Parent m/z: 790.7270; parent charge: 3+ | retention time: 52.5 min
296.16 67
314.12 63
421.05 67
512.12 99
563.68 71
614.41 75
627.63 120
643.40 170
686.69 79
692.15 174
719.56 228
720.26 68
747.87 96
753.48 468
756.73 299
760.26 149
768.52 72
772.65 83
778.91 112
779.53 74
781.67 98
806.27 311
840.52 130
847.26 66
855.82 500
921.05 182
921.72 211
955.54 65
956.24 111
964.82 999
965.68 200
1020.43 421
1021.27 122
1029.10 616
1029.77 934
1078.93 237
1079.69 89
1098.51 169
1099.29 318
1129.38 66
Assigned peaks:
| m/z | ion |
|---|---|
| 840.52 | y7 |
| 421.05 | y7^2 |
| 563.68 | y9^2 +RE |
| 627.63 | y10^2 +Q |
| 692.15 | y11^2 +E |
| 806.27 | y13^2 +VE |
| 855.82 | y14^2 +V |
| 921.05 | y15^2 +M |
| 964.82 | y16^2 +S |
| 1029.10 | y17^2 +E |
| 686.69 | y17^3 |
| 1078.93 | y18^2 +V |
| 719.56 | y18^3 |
| 1129.38 | y19^2 +T |
| 753.48 | y19^3 |
| 314.12 | b3 +[+42.0106]-ATV |
| 760.26 | b7 |
| 1098.51 | b19^2 |
| 955.54 | y16-18^2 |
| 296.16 | b3-18 |
| 512.12 | b5-18 |
| 643.40 | y16^3 or b6-18 |
| 756.73 | y12^2 or b13-18^2 |
Suggested sequence: [+42.0106]-ATVESMVVEEQREPEKPVDR
P(correct): 99%
Could also be: n/a
Mods: acetylation on the N-terminus
Chemical formula: C99H164N28O37S
Monoisotopic mass: 2369.1533 Da
Precursor mass error: +2.5 ppm
Intensity explained: 63%
Bonds covered: 12 of 19
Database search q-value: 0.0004
Protein's organism: Magallana gigas
Residues the ladder does not order: V8-E9, R12-E13, P14-D19

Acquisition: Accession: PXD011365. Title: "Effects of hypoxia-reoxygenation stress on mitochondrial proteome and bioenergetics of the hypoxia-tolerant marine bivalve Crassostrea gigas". organism=Magallana gigas. Experimental condition: material: gill mitochondria. Protease used: trypsin. The method of fragmentation was CID. Expect fragment mass errors of up to 0.5 m/z.